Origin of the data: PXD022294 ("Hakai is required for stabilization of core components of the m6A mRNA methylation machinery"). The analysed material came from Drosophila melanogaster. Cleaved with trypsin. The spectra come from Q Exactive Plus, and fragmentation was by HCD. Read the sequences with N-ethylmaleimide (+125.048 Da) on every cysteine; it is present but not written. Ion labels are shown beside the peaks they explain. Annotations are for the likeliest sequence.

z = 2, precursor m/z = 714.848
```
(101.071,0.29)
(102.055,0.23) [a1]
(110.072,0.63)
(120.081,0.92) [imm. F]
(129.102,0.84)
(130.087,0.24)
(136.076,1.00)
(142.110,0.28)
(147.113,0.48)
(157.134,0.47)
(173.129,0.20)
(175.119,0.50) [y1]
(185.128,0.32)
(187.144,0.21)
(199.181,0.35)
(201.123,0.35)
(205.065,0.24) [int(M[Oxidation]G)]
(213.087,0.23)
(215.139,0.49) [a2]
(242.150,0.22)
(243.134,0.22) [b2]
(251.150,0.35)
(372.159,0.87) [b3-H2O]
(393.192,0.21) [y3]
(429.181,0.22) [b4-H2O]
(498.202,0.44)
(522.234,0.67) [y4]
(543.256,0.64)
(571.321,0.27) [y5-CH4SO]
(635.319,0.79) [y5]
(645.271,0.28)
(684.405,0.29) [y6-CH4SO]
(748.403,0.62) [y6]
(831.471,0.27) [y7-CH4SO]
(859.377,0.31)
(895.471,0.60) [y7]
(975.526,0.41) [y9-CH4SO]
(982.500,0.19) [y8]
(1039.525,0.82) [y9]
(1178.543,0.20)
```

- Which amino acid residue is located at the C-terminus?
  Arginine, symbol R.

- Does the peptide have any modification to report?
  Yes; oxidation on M3 and oxidation on M10.

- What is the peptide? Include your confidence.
  #1 ELM[Oxidation]GSFLLEM[Oxidation]AR - 99%

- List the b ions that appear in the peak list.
  b2.